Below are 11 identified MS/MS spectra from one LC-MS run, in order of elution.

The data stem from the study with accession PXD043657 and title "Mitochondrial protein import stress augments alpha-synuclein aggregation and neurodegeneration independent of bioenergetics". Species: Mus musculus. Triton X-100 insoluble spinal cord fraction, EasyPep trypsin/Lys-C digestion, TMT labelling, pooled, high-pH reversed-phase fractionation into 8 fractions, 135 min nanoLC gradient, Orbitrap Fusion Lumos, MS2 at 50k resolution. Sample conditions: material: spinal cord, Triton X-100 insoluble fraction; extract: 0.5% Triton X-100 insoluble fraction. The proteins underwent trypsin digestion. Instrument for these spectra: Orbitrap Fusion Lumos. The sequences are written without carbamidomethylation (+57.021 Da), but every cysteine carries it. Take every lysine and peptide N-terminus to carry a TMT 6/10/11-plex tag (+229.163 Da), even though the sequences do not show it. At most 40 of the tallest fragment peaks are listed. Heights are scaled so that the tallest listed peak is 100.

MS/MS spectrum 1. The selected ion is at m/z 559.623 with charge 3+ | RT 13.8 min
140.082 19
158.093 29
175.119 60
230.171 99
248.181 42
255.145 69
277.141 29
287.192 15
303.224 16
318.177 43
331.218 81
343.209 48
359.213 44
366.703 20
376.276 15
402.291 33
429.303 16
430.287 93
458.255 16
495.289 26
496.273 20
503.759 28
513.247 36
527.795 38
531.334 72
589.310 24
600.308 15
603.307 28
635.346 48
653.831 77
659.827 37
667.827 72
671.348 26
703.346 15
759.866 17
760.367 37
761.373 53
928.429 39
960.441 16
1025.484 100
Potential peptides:
* EHRPPCAQEAPR: firm, 99%
PTMs: only the fixed ones
Explained intensity: 59%
Measured neutral mass: 1675.847 Da
Residues whose order the peaks leave open: P5-C6
Assigned peaks:
  1025.484 y9
  230.171 whole tag
  331.218 a1
  667.827 b9 2+
  255.145 y2-NH3
  175.119 y1
  343.209 y3
  635.346 b3-NH3
  359.213 b1
  318.177 b3-NH3 2+
  928.429 y8
  659.827 y11 2+
  513.247 y9 2+
  158.093 y1-NH3
  603.307 b8 2+
  503.759 b6 2+
  671.348 y6
  496.273 b2
  366.703 b4-NH3 2+
  703.346 b10 2+
  600.308 y5

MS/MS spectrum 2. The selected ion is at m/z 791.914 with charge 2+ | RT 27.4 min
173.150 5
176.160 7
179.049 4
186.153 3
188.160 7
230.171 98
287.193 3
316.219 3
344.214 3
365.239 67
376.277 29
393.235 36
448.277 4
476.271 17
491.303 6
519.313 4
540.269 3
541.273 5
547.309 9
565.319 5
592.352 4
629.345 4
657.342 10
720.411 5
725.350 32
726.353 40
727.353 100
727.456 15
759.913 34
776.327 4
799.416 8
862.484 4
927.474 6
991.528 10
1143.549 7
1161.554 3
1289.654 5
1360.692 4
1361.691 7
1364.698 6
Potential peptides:
* GGM[Oxidation]TEAAQTDK: good, 90%
PTMs: oxidation on M3
Explained intensity: 37%
Measured neutral mass: 1581.813 Da
Residues whose order the peaks leave open: M3-T4
Assigned peaks:
  230.171 whole tag
  759.913 precursor-CH4SO 2+
  376.277 y1
  991.528 y7
  657.342 b5-CH4SO
  799.416 b7-CH4SO
  1143.549 b10-CH4SO
  927.474 b8-CH4SO
  491.303 y2
  720.411 y4
  862.484 y6
  592.352 y3
  316.219 a2
  344.214 b2
  287.193 b1

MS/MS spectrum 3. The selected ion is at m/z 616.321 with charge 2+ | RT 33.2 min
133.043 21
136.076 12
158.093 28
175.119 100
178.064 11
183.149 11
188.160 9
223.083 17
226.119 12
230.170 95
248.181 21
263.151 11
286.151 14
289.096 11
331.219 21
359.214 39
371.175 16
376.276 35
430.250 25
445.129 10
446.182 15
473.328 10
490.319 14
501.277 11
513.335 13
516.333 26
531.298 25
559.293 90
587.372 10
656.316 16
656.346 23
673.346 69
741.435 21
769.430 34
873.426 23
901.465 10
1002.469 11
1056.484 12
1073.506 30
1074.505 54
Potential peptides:
* EAEPLCQR: firm, 99%
PTMs: only the fixed ones
Explained intensity: 66%
Measured neutral mass: 1230.627 Da
Residues whose order the peaks leave open: C6-Q7
Assigned peaks:
  175.119 y1
  230.170 whole tag
  559.293 b3
  673.346 y5
  359.214 b1
  769.430 b5
  158.093 y1-NH3
  531.298 a3
  430.250 b2
  873.426 y7
  656.346 b4
  331.219 a1
  741.435 a5
  133.043 imm C(cam)
  656.316 y5-NH3
  371.175 internal PLC
  446.182 y3-NH3
  286.151 y2-NH3
  289.096 internal CQ

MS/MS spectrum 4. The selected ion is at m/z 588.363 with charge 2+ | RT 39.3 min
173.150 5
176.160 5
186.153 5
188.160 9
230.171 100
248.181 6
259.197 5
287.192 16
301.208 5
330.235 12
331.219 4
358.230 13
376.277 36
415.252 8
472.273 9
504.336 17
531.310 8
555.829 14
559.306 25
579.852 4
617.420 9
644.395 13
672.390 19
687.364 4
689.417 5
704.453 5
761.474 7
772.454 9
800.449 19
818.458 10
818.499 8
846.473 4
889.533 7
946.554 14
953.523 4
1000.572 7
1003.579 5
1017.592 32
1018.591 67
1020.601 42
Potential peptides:
* GAGGSLQK: firm, 99%
PTMs: only the fixed ones
Explained intensity: 58%
Measured neutral mass: 1174.711 Da
Residues whose order the peaks leave open: none
Assigned peaks:
  230.171 whole tag
  376.277 y1
  559.306 b5
  800.449 b7
  672.390 b6
  504.336 y2
  287.192 b1
  358.230 b2
  644.395 a6
  330.235 a2
  472.273 b4
  617.420 y3
  772.454 a7
  818.499 y6
  531.310 a5
  415.252 b3
  889.533 y7
  761.474 y5
  704.453 y4
  259.197 a1
  579.852 precursor-NH3 2+

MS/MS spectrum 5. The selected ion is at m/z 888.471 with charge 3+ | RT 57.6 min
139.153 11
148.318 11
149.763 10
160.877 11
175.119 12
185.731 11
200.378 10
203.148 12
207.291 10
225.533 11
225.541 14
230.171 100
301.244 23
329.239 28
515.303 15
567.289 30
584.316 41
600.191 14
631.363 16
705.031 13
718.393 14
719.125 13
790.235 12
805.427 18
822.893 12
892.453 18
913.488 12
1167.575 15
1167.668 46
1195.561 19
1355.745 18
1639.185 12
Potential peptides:
* VTGGSSSSSSELSTPEKPPSQR: good, 90%
PTMs: only the fixed ones
Explained intensity: 65%
Measured neutral mass: 2662.391 Da
Residues whose order the peaks leave open: T2-S5, S9-E11, S13-T14, P15-K17, P18-Q21
Assigned peaks:
  230.171 whole tag
  1167.668 y8
  584.316 y5
  567.289 y5-NH3
  329.239 b1
  301.244 a1
  1195.561 b11
  805.427 b7
  892.453 b8
  1355.745 y10
  631.363 b5
  1167.575 a11
  718.393 b6
  175.119 y1

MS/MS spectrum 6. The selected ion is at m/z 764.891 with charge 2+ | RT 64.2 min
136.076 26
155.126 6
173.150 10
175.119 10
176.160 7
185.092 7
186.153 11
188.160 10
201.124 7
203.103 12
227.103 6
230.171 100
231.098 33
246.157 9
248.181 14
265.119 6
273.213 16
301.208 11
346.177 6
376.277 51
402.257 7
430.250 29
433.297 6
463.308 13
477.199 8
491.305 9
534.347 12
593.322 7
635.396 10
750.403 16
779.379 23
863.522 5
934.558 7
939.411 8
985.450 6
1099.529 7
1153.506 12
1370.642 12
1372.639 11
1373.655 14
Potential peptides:
* AEYADCVDK: firm, 99%
PTMs: only the fixed ones
Explained intensity: 54%
Measured neutral mass: 1527.767 Da
Residues whose order the peaks leave open: Y3-D5
Assigned peaks:
  230.171 whole tag
  376.277 y1
  430.250 b2
  136.076 imm Y
  779.379 b5
  273.213 a1
  750.403 y4
  1153.506 b8
  301.208 b1
  491.305 y2
  939.411 b6
  1099.529 y7
  402.257 a2

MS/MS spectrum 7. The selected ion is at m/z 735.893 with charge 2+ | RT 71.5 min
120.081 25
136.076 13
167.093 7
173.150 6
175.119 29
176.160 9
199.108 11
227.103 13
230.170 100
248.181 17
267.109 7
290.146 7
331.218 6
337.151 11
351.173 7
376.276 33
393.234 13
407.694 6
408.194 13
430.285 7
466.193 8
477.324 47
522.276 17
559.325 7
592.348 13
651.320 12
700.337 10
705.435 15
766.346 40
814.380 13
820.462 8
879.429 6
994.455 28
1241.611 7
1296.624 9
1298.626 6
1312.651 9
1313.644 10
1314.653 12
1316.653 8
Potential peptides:
* YEEDLDTK: firm, 99%
PTMs: only the fixed ones
Explained intensity: 55%
Measured neutral mass: 1469.771 Da
Residues whose order the peaks leave open: none
Assigned peaks:
  230.170 whole tag
  477.324 y2
  766.346 b4
  376.276 y1
  994.455 b6
  522.276 b2
  705.435 y4
  136.076 imm Y
  592.348 y3
  393.234 b1
  651.320 b3
  820.462 y5
  879.429 b5

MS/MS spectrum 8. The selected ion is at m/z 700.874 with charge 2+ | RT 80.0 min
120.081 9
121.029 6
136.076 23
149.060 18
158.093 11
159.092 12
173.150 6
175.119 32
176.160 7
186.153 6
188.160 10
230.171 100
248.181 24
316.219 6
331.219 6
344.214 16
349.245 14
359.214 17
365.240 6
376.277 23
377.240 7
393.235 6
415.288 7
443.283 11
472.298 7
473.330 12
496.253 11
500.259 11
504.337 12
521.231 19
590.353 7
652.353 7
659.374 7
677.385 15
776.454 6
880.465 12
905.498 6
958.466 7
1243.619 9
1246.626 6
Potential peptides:
* NVFSVETGYR: firm, 99%
PTMs: only the fixed ones
Explained intensity: 51%
Measured neutral mass: 1399.733 Da
Residues whose order the peaks leave open: T7-Y9
Assigned peaks:
  230.171 whole tag
  175.119 y1
  136.076 imm Y
  344.214 b1
  677.385 b4
  496.253 y4
  158.093 y1-NH3
  443.283 b2
  120.081 imm F
  415.288 a2
  590.353 b3
  659.374 b4-H2O
  958.466 y8
  905.498 b6
  316.219 a1
  776.454 b5

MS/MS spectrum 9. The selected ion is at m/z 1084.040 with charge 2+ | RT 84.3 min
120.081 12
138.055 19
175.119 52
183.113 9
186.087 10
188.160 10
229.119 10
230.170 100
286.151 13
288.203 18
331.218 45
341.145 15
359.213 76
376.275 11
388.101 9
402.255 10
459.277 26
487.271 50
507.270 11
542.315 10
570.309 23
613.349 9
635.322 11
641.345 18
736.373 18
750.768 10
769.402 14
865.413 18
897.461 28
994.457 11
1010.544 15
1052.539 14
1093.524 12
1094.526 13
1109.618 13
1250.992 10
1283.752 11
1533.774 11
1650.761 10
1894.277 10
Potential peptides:
* EQM[Oxidation]AQQLVEETQGFQR: firm, 99%
PTMs: oxidation on M3
Explained intensity: 77%
Measured neutral mass: 2166.065 Da
Residues whose order the peaks leave open: A4-L7, G13-Q15
Assigned peaks:
  230.170 whole tag
  359.213 b1
  175.119 y1
  487.271 b2
  331.218 a1
  897.461 b6-CH4SO
  459.277 a2
  570.309 b3-CH4SO
  736.373 y6
  865.413 y7
  641.345 b4-CH4SO
  1010.544 b7-CH4SO
  769.402 b5-CH4SO
  286.151 y2-NH3
  1094.526 y9 13C
  1109.618 b8-CH4SO
  120.081 imm F
  1093.524 y9
  1533.774 y13
  507.270 y4
  635.322 y5
  994.457 y8
  186.087 internal QG
  229.119 internal VE

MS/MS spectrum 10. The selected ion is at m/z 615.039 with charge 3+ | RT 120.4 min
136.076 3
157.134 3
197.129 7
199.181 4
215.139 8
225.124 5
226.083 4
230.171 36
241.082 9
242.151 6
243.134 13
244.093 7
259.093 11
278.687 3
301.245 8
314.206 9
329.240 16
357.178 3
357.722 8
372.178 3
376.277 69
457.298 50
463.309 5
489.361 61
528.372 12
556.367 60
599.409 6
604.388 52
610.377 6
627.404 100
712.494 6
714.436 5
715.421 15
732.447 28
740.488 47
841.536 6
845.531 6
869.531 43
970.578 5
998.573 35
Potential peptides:
* VQVALEELQDLK: firm, 99%
PTMs: only the fixed ones
Explained intensity: 95%
Measured neutral mass: 1842.095 Da
Residues whose order the peaks leave open: none
Assigned peaks:
  627.404 b4
  376.277 y1
  489.361 y2
  556.367 b3
  604.388 y3
  457.298 b2
  740.488 b5
  869.531 b6
  230.171 whole tag
  998.573 b7
  732.447 y4
  329.240 b1
  715.421 y4-NH3
  243.134 internal LE
  528.372 a3
  259.093 internal EE
  241.082 internal EE-H2O
  357.722 y4-H2O 2+
  301.245 a1
  215.139 internal LE-CO
  244.093 internal QD
  242.151 internal LQ
  845.531 y5
  599.409 a4
  712.494 a5
  841.536 a6
  610.377 b4-NH3
  970.578 a7
  225.124 internal LE-H2O
  714.436 y4-H2O
  357.178 internal LQD
  372.178 internal LEE

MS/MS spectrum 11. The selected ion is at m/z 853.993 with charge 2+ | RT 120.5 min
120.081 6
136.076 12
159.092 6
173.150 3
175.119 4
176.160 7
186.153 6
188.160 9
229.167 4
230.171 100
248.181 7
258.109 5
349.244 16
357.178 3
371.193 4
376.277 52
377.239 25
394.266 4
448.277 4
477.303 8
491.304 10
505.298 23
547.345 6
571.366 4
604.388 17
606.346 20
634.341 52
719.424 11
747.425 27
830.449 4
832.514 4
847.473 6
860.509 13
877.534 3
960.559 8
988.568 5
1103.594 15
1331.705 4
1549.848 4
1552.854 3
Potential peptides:
* FQELLQDLDK: firm, 99%
PTMs: only the fixed ones
Explained intensity: 82%
Measured neutral mass: 1705.971 Da
Residues whose order the peaks leave open: none
Assigned peaks:
  230.171 whole tag
  376.277 y1
  634.341 b3
  747.425 b4
  377.239 b1
  505.298 b2
  606.346 a3
  604.388 y3
  349.244 a1
  1103.594 b7
  860.509 b5
  491.304 y2
  477.303 a2
  960.559 y6
  847.473 y5
  120.081 imm F
  988.568 b6
  258.109 internal QE
  832.514 a5
  1331.705 b9
  371.193 internal QEL
  830.449 y5-NH3
  357.178 internal LQD